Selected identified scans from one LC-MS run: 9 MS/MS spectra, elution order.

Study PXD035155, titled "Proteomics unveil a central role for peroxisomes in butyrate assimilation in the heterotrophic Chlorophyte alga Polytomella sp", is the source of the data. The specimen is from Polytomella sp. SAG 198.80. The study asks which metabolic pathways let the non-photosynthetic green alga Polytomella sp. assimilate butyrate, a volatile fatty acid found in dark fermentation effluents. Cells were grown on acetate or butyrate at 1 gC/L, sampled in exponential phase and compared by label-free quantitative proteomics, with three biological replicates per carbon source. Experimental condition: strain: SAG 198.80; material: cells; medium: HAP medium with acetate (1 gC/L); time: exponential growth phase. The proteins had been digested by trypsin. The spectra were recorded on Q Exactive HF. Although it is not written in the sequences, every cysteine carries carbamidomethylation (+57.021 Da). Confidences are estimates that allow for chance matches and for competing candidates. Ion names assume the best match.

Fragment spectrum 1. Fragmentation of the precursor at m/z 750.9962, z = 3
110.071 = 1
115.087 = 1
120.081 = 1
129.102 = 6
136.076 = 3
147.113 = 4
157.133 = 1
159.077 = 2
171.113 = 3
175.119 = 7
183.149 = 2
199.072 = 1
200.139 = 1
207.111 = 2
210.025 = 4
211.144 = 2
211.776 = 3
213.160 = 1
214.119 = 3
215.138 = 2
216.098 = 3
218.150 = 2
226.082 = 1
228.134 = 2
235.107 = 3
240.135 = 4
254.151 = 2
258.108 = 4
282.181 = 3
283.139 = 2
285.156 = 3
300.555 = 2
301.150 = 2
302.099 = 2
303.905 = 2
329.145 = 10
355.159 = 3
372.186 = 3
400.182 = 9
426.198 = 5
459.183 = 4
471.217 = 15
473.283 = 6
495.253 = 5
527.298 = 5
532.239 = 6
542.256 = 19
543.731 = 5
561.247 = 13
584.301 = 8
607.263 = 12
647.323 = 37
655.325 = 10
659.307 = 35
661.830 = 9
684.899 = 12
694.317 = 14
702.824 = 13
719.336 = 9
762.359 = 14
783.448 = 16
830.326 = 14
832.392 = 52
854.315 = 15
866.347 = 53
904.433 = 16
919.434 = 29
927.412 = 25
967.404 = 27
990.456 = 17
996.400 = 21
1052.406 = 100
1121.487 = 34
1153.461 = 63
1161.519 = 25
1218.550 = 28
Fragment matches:
175.119 y1 +R
607.263 y5
866.347 y8 +DGS
1052.406 y10 +GE
1153.461 y11 +T
214.119 b3 +AAA
329.145 b4 +D
400.182 b5 +A
471.217 b6 +A
542.256 b7 +A
115.087 a2
301.150 a4
372.186 a5
258.108 AAD internal
302.099 GED internal
Suggested sequence: AAADAAAIAAGENTGEDGSSESER selected as M+1
How sure: probable, 85%
Alternatives: AAADAAAIAAGEN[Deamidated]TGEDGSSESER [outside chance, 5%]
Theoretical neutral mass: 2248.9680 Da
Precursor neutral mass: 2249.967 Da (M+1 peak)
Stretches of unproven order: I8-N13, G15-E16, D17-S19, S20-E23

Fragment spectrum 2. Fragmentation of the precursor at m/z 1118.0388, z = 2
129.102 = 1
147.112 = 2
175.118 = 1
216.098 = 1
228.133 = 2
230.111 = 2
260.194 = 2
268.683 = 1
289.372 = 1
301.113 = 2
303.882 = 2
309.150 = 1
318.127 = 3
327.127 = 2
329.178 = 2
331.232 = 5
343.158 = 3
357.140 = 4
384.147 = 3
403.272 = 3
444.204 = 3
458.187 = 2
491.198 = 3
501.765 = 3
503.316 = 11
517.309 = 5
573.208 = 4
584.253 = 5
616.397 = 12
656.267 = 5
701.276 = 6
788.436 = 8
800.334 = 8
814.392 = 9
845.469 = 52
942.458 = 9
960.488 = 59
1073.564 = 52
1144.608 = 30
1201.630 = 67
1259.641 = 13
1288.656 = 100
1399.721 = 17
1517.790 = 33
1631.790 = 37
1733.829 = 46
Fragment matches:
147.112 y1 +K
260.194 y2 +L
331.232 y3 +A
503.316 y5 +TA
616.397 y6 +L
788.436 y8 +GD
845.469 y9 +G
960.488 y10 +D
1073.564 y11 +I
1144.608 y12 +A
1201.630 y13 +G
1288.656 y14 +S
1517.790 y16 +TQ
1733.829 y18 +TD
228.133 b3 +GAV
343.158 b4 +D
129.102 y1-H2O
1399.721 y15-NH3
584.253 b7-H2O
800.334 b9-H2O
230.111 TQ internal
318.127 TTD internal
329.178 SGAI internal
Suggested sequence: GAVDGTTDTQSGAIDGGDLTAALK selected as M+1
How sure: secure, 99%
Theoretical neutral mass: 2233.0710 Da
Precursor neutral mass: 2234.063 Da (M+1 peak)
Stretches of unproven order: G1-V3, G5-T6, T7-D8, T9-Q10, G17-D18, T20-A21

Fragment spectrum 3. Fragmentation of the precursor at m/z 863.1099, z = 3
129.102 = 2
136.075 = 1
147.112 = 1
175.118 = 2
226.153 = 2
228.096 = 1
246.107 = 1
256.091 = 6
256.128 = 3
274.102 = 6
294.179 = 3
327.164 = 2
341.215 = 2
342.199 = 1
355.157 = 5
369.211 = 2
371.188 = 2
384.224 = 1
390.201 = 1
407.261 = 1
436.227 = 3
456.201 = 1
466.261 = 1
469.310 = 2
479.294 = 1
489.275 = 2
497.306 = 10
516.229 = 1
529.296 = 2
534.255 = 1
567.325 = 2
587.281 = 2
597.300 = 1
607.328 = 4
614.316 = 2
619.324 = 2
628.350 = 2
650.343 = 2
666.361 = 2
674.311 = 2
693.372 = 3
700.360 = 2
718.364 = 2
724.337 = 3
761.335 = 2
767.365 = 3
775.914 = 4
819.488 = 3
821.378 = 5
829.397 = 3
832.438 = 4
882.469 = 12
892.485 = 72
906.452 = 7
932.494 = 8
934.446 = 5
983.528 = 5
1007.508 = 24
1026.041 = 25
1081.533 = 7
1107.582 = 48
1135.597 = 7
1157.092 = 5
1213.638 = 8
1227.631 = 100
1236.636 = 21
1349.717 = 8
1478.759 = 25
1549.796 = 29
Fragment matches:
175.118 y1 +R
567.325 y4 +TYK
892.485 y7 +PEV
1007.508 y8 +D
1135.597 y9 +K
1236.636 y10 +T
1349.717 y11 +L
1478.759 y12 +E
1549.796 y13 +A
882.469 y15++ +TL
1026.041 y18++ +STV
1107.582 y19++ +Y
1157.092 y20++ +V
274.102 b3 +DGT
666.361 y11-H2O++
1227.631 y22-NH3++
256.091 b3-H2O
355.157 b4-H2O
246.107 a3
718.364 PEVTYK internal
136.075 imm. Y
Suggested sequence: DGTVYSTVTLAELTKDPEVTYKR selected as M+1
How sure: secure, 99%
Theoretical neutral mass: 2585.3225 Da
Precursor neutral mass: 2586.308 Da (M+1 peak)
Stretches of unproven order: D1-T3, S6-V8, T9-L10, P17-V19, T20-K22

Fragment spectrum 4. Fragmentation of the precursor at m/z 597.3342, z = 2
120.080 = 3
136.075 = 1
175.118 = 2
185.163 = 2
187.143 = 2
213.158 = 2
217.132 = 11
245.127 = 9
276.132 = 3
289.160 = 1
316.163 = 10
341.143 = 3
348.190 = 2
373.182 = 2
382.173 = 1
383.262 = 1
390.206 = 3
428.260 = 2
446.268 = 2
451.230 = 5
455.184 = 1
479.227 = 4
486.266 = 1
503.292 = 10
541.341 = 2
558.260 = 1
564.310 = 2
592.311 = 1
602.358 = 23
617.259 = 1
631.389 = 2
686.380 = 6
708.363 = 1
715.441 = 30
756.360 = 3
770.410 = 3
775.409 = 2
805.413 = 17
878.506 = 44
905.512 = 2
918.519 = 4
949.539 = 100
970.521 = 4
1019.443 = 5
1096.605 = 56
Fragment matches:
175.118 y1 +R
289.160 y3 +GG
390.206 y4 +T
503.292 y5 +L
602.358 y6 +V
715.441 y7 +L
878.506 y8 +Y
949.539 y9 +A
1096.605 y10 +F
245.127 b2 +PF
316.163 b3 +A
479.227 b4 +Y
592.311 b5 +L
905.512 b8 +VLT
373.182 y4-NH3
486.266 y5-NH3
217.132 a2
451.230 a4
564.310 a5
185.163 LV-CO internal
213.158 LV internal
348.190 AYL internal
382.173 FAY internal
120.080 imm. F
136.075 imm. Y
Suggested sequence: PFAYLVLTGGR
How sure: secure, 99%
Theoretical neutral mass: 1192.6604 Da
Precursor neutral mass: 1192.654 Da
Stretches of unproven order: none

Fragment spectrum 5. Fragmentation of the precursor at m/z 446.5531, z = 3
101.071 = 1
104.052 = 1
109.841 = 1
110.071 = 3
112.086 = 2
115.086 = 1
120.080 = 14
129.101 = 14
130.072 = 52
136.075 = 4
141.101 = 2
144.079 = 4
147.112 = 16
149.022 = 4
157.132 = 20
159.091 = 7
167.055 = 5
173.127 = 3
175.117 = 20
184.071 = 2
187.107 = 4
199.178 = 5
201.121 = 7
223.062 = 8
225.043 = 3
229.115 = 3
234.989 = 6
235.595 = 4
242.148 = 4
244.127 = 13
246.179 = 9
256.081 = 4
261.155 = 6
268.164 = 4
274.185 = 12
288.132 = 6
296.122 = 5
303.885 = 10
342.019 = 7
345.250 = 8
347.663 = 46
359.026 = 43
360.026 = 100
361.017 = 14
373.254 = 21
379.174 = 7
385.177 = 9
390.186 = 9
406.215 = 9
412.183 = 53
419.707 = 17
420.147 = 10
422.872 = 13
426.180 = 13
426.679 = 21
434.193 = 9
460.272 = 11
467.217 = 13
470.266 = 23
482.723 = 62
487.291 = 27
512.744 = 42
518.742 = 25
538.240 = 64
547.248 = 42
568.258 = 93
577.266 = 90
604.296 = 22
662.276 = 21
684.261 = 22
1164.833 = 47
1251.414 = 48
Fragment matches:
175.117 y1 +R
274.185 y2 +V
373.254 y3 +V
487.291 y4 +N
419.707 y7++ +AIE[Cation:Ca]
512.744 y8++ +W
577.266 y9++ +E
385.177 y9+++
422.872 y10+++ +I
470.266 y4-NH3
568.258 y9-H2O++
157.132 a2
112.086 imm. R-NH3
159.091 imm. W
Suggested sequence: AIEWAIENVVR with a calcium ion in place of two protons (+37.947 Da); the site is not settled
How sure: probable, 90%
Precursor neutral mass: 1336.637 Da

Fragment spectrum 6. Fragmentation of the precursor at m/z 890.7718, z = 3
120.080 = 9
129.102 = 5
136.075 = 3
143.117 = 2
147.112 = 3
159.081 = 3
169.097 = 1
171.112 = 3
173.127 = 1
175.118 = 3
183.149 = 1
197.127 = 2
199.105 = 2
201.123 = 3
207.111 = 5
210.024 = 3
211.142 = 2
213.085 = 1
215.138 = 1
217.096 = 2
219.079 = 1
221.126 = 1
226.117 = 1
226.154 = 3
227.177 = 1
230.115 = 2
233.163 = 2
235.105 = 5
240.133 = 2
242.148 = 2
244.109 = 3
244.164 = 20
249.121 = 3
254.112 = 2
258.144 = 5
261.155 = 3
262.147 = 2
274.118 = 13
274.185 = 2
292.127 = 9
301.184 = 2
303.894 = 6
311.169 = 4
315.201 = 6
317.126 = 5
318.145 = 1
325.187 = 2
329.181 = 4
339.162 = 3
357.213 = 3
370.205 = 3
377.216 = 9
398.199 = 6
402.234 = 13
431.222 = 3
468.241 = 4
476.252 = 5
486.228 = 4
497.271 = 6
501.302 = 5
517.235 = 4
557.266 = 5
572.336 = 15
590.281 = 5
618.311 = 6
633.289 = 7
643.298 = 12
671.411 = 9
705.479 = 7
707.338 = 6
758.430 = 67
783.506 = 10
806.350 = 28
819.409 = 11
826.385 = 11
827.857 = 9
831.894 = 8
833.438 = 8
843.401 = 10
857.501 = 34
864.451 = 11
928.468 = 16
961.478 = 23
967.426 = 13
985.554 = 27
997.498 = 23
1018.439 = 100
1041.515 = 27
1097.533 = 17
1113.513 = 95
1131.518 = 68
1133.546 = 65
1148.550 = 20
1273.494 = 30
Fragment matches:
147.112 y1 +K
244.164 y2 +P
315.201 y3 +A
402.234 y4 +S
501.302 y5 +V
572.336 y6 +A
671.411 y7 +V
758.430 y8 +S
857.501 y9 +V
985.554 y10 +Q
997.498 y20++
1133.546 y23++ +ANS
235.105 b2 +FS
292.127 b3 +G
476.252 b5 +LA
590.281 b6 +N
1113.513 b11
129.102 y1-H2O
226.154 y2-H2O
242.148 y5-H2O++
217.096 b2-H2O
274.118 b3-H2O
207.111 a2
143.117 GL-CO internal
169.097 AP internal
171.112 GL internal
173.127 SI-CO internal
201.123 SI internal
240.133 SGL-H2O internal
258.144 SGL internal
329.181 SGLA internal
357.213 VSVA internal
120.080 imm. F
Suggested sequence: FSGLANSSIVDISADGEQVSVAVSAPK with a sodium ion in place of a proton (+21.982 Da); the site is not settled
How sure: probable, 90%
Precursor neutral mass: 2669.294 Da

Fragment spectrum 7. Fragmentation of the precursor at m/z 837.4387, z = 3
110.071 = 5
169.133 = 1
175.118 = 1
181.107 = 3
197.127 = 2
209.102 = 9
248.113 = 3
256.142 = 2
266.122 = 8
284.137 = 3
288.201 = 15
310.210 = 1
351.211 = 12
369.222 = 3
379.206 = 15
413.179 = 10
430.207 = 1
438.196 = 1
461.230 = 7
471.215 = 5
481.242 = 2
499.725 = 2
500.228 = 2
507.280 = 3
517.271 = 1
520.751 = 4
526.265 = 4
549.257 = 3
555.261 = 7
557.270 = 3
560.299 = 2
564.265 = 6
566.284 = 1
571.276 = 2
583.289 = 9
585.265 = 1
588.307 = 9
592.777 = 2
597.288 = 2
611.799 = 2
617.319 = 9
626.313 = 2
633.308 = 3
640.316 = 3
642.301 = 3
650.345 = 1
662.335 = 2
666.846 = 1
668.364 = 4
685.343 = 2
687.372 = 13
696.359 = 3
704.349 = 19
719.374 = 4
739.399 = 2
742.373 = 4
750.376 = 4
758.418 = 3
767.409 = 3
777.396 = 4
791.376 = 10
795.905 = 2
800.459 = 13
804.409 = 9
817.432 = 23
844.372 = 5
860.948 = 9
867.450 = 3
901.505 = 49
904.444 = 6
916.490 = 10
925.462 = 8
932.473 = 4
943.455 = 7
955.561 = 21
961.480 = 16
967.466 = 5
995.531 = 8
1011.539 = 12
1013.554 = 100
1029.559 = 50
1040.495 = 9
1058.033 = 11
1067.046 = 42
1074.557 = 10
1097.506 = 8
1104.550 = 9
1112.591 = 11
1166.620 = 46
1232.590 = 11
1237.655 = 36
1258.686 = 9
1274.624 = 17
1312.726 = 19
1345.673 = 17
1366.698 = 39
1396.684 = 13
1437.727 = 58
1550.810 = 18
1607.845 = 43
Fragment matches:
461.230 y4
560.299 y5 +V
617.319 y6 +G
704.349 y7 +S
817.432 y8 +I
1013.554 y10 +PV
507.280 y10++
1312.726 y13 +SLV
1097.506 b10
549.257 b10++
642.301 b12++ +VS
1396.684 b13 +L
995.531 y10-H2O
438.196 b5-NH3
585.265 b6-NH3
310.210 LVP internal
110.071 imm. H
Suggested sequence: VGPSNFCVVHVSLVPVISGVGEQK selected as M+2
How sure: probable, 90%
Theoretical neutral mass: 2507.3206 Da
Precursor neutral mass: 2509.294 Da (M+2 peak)
Stretches of unproven order: V1-H10, P15-V16, G21-K24

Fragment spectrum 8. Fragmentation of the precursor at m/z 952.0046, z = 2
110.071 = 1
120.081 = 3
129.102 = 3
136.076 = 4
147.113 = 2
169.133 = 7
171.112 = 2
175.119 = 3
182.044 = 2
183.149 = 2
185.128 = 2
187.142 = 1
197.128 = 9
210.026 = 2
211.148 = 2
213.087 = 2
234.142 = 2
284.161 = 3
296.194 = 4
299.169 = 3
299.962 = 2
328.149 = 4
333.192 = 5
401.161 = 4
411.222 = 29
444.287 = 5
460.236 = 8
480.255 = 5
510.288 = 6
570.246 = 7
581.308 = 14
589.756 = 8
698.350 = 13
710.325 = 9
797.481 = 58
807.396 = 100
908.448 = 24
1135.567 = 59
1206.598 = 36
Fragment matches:
147.113 y1 +K
333.192 y2 +W
480.255 y3 +F
581.308 y4 +T
807.396 y6 +PE
908.448 y7 +T
1135.567 y9 +NL
1206.598 y10 +A
284.161 b3 +SVP
129.102 y1-H2O
169.133 VP-CO internal
171.112 VA internal
197.128 VP internal
296.194 VPV internal
299.169 ANL internal
328.149 TPE internal
411.222 PVVD internal
510.288 PVVDV internal
120.081 imm. F
Suggested sequence: SVPVVDVANLTPETFWK selected as M+1
How sure: secure, 99%
Theoretical neutral mass: 1900.9935 Da
Precursor neutral mass: 1901.995 Da (M+1 peak)
Stretches of unproven order: S1-P3, V4-V7, N9-L10, P12-E13

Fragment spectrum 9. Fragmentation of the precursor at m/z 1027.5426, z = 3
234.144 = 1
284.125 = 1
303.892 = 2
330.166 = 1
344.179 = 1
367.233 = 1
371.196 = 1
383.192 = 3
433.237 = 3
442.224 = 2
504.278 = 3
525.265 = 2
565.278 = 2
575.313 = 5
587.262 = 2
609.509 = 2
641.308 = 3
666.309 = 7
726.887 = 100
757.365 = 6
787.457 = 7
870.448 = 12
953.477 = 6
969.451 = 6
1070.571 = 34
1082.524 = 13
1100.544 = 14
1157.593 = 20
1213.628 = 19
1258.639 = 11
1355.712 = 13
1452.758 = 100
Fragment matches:
234.144 y2 +SK
433.237 y4 +AQ
504.278 y5 +A
575.313 y6 +A
787.457 y8 +VL
1070.571 y11 +PAD
1355.712 y14 +PTS
1452.758 y15 +P
726.887 y15++
757.365 b7
870.448 b8 +L
1100.544 b10 +TE
1213.628 b11 +L
953.477 b9-H2O
1082.524 b10-H2O
284.125 PAD internal
330.166 SEL internal
344.179 LTE internal
383.192 PPTS internal
Suggested sequence: VSELQEALTELIVSDPPTSPADVLAAAQSK selected as M+1
How sure: probable, 90%
Theoretical neutral mass: 3078.5972 Da
Precursor neutral mass: 3079.606 Da (M+1 peak)
Stretches of unproven order: V1-A7, T9-E10, I12-D15, P17-S19, P20-D22, V23-L24, A27-Q28, S29-K30